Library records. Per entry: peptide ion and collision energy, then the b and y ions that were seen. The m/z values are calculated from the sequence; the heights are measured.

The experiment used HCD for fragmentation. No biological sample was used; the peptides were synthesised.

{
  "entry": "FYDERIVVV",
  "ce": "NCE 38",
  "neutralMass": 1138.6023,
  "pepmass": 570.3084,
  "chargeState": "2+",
  "peaks": [[829.478,100,"y7"],[711.310,65,"b5"],[714.451,58,"y6"],[824.394,52,"b6"],[923.462,46,"b7"],[992.541,39,"y8"],[217.155,25,"y2"],[118.086,23,"y1"],[311.139,13,"b2"],[426.166,10,"b3"]]
}

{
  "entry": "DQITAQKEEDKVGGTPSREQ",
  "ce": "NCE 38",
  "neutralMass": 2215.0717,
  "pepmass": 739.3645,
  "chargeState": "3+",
  "peaks": [[244.093,100,"b2"],[831.396,76,"y8"],[930.458,35,"y17 2+"],[930.464,35,"y9"],[616.305,32,"y5"],[774.374,13,"y7"],[1058.559,9,"y10"],[357.177,8,"b3"],[780.387,6,"y14 2+"],[717.353,5,"y6"],[1173.586,5,"y11"],[458.225,5,"b4"],[147.076,4,"y1"],[1302.628,4,"y12"],[879.935,3,"y16 2+"],[519.252,3,"y4"],[308.656,3,"y5 2+"],[657.320,3,"b6"],[1043.500,2,"b9"],[529.783,2,"y10 2+"],[432.220,2,"y3"],[716.339,2,"y13 2+"],[914.458,2,"b8"],[844.416,2,"y15 2+"],[529.262,2,"b5"],[987.000,2,"y18 2+"],[1431.671,1,"y13"],[1158.527,1,"b10"],[587.297,1,"y11 2+"],[849.421,1,"b16 2+"],[651.818,1,"y12 2+"],[693.349,1,"b12 2+"],[276.119,1,"y2"]]
}

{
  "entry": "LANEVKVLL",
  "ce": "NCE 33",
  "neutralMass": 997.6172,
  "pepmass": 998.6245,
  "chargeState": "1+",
  "peaks": [[428.214,100,"b4"],[754.446,95,"b7"],[527.282,47,"b5"],[299.171,42,"b3"],[472.349,36,"y4"],[867.530,28,"b8"],[655.377,17,"b6"],[185.128,9,"b2"],[571.418,5,"y5"],[245.186,4,"y2"]]
}

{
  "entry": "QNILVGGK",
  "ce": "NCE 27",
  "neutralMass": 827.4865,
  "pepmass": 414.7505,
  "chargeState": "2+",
  "peaks": [[261.156,100,"y3"],[360.224,79,"y4"],[473.308,65,"y5"],[586.392,33,"y6"],[204.134,13,"y2"],[700.435,12,"y7"],[147.113,12,"y1"],[243.109,10,"b2"],[356.193,5,"b3"],[293.700,3,"y6 2+"],[682.388,2,"b7"],[469.277,1,"b4"],[237.158,1,"y5 2+"]]
}

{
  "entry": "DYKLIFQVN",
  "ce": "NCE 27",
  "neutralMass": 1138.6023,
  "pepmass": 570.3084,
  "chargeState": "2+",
  "peaks": [[133.061,100,"y1"],[633.361,63,"b5"],[908.488,58,"b7"],[232.129,52,"y2"],[520.277,39,"b4"],[780.429,35,"b6"],[1007.556,24,"b8"],[454.747,18,"b7 2+"],[507.256,17,"y4"],[861.519,11,"y7"],[407.193,11,"b3"],[279.098,10,"b2"],[360.188,9,"y3"],[390.718,8,"b6 2+"],[620.340,2,"y5"],[504.282,2,"b8 2+"]]
}

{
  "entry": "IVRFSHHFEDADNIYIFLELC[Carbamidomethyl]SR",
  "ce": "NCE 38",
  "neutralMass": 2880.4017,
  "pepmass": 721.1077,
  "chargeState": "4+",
  "peaks": [[784.866,100,"b13 2+"],[664.308,46,"y5"],[924.461,41,"y7"],[841.408,37,"b14 2+"],[727.844,34,"b12 2+"],[777.392,33,"y6"],[175.119,31,"y1"],[634.812,22,"b10 2+"],[535.266,21,"y4"],[1037.545,20,"y8"],[877.479,16,"b7"],[740.420,16,"b6"],[670.331,15,"b11 2+"],[422.182,15,"y3"],[439.243,12,"b7 2+"],[512.777,11,"b8 2+"],[923.446,11,"y22 3+"],[1200.608,11,"y9"],[262.151,11,"y2"],[577.299,11,"b9 2+"],[603.361,8,"b5"],[213.160,7,"b2"]]
}

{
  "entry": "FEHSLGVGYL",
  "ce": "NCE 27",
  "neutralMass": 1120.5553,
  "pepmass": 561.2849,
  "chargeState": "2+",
  "peaks": [[827.405,100,"b8"],[990.468,42,"b9"],[132.102,39,"y1"],[770.383,37,"b7"],[295.165,25,"y2"],[671.315,17,"b6"],[614.293,10,"b5"],[501.209,7,"b4"],[352.187,6,"y3"],[414.177,5,"b3"],[495.738,3,"b9 2+"],[845.452,1,"y8"],[451.255,1,"y4"],[508.277,1,"y5"],[277.118,1,"b2"],[385.695,1,"b7 2+"]]
}

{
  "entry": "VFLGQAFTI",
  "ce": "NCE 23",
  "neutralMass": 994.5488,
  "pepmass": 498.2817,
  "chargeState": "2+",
  "peaks": [[233.150,100,"y2"],[132.102,77,"y1"],[247.144,42,"b2"],[616.345,41,"b6"],[763.414,28,"b7"],[380.218,26,"y3"],[360.228,22,"b3"],[545.308,21,"b5"]]
}

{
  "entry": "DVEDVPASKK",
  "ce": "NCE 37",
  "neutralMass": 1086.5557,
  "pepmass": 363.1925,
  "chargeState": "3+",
  "peaks": [[530.330,100,"y5"],[433.277,52,"y4"],[362.240,52,"y3"],[147.113,38,"y1"],[215.103,35,"b2"],[265.668,35,"y5 2+"],[275.208,31,"y2"],[344.145,11,"b3"],[629.398,5,"y6"],[459.172,4,"b4"]]
}

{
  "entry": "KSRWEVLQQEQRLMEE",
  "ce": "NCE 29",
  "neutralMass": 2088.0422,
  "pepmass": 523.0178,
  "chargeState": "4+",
  "peaks": [[514.288,100,"b8 2+"],[148.060,95,"y1"],[648.004,86,"b15 3+"],[523.615,73,"b12 3+"],[561.309,59,"b13 3+"],[578.317,58,"b9 2+"],[841.460,38,"b13 2+"],[450.259,23,"b7 2+"],[604.989,22,"b14 3+"],[805.387,18,"y6"],[784.918,13,"b12 2+"],[786.426,12,"b6"],[642.838,12,"b10 2+"],[906.981,11,"b14 2+"],[934.430,10,"y7"],[393.716,8,"b6 2+"]]
}

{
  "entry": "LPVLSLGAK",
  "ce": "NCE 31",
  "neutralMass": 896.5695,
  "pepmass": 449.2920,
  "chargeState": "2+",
  "peaks": [[392.750,100,"y8 2+"],[588.372,36,"y6"],[687.440,29,"y7"],[784.493,19,"y8"],[475.287,12,"y5"],[211.144,9,"b2"],[310.213,6,"b3"],[388.255,3,"y4"],[147.113,3,"y1"],[275.171,3,"y3"],[218.150,1,"y2"],[510.329,1,"b5"],[423.297,1,"b4"]]
}

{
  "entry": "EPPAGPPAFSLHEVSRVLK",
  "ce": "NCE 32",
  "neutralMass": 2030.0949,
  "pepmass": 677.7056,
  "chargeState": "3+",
  "peaks": [[790.451,100,"y14 2+"],[903.007,79,"y17 2+"],[818.962,71,"y15 2+"],[854.481,36,"y16 2+"],[741.925,34,"y13 2+"],[967.568,16,"y8"],[1482.843,15,"y13"],[830.509,13,"y7"],[1167.684,11,"y10"],[701.467,8,"y6"],[147.113,8,"y1"],[1314.753,7,"y11"],[484.288,7,"y8 2+"],[227.103,6,"b2"],[1080.652,5,"y9"],[657.880,5,"y11 2+"],[1385.790,4,"y12"],[584.346,2,"y10 2+"],[693.399,2,"y12 2+"],[1429.711,2,"b14"],[886.460,2,"b17 2+"],[260.197,2,"y2"]]
}

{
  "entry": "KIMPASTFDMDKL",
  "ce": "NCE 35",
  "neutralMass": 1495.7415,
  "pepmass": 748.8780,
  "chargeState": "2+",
  "peaks": [[1124.529,100,"y10"],[619.283,60,"b11 2+"],[373.227,55,"b3"],[260.197,46,"y2"],[1255.570,32,"y11"],[242.186,28,"b2"],[956.439,25,"y8"],[375.224,22,"y3"],[621.291,19,"y5"],[991.492,18,"b9"],[1237.559,18,"b11"],[768.360,17,"y6"],[506.264,17,"y4"],[562.768,16,"y10 2+"],[1027.476,14,"y9"],[869.407,12,"y7"],[132.102,12,"y1"],[1368.654,8,"y12"],[541.317,6,"b5"],[729.396,5,"b7"]]
}

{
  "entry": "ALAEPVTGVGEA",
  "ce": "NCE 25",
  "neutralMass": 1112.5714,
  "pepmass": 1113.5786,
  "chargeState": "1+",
  "peaks": [[729.378,100,"y8"],[838.467,74,"b9"],[1024.531,28,"b11"],[533.257,27,"y6"],[682.377,27,"b7"],[739.398,20,"b8"],[581.329,19,"b6"],[895.488,13,"b10"],[858.420,12,"y9"],[385.208,9,"b4"],[929.457,6,"y10"],[482.261,4,"b5"],[256.166,2,"b3"],[432.209,2,"y5"],[276.119,2,"y3"]]
}